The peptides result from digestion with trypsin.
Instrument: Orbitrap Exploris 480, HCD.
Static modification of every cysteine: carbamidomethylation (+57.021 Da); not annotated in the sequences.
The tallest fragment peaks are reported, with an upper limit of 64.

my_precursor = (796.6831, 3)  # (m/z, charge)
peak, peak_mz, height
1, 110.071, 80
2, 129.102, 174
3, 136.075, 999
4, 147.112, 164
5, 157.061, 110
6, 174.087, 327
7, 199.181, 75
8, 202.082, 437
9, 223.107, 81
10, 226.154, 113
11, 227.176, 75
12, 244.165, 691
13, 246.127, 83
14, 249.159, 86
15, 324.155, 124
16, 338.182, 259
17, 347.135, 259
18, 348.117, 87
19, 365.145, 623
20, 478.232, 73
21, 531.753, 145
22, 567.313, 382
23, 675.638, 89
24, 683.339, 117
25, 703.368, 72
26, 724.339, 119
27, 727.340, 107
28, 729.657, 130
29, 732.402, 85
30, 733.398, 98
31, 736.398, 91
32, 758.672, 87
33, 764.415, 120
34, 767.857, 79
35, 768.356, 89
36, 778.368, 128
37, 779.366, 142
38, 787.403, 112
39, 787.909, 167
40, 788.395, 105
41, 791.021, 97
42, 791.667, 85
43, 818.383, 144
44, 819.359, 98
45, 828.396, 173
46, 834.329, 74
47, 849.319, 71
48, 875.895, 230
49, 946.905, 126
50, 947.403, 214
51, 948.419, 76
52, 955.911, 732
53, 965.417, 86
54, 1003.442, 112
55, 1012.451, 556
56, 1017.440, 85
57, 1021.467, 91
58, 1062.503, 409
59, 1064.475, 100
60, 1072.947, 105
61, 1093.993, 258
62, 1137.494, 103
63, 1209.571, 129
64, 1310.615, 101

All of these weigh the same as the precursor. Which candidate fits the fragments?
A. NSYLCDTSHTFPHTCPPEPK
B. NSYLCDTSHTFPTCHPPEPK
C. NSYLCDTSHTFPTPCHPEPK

The answer is NSYLCDTSHTFPHTCPPEPK, option A.

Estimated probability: 99%
Assigned peaks:
immonium H	110.071
y1-H2O	129.102
immonium Y	136.075
y1	147.112
a2	174.087
b2	202.082
y2-H2O	226.154
y2	244.165
internal PPE	324.155
b3-H2O	347.135
b3-NH3	348.117
b3	365.145
b4	478.232
y9++	531.753
y5	567.313
y12++	724.339
y6	727.340
y18+++	729.657
y19+++	758.672
y13++	767.857
y13++ 13C	768.356
y14++	818.383
y7	828.396
y15++	875.895
y16-H2O++	946.905
y16-NH3++	947.403
y8-NH3	948.419
y16++	955.911
y17-H2O++	1003.442
y17++	1012.451
y9	1062.503
b18++	1072.947
y18++	1093.993
y19++	1137.494
y10	1209.571
y11	1310.615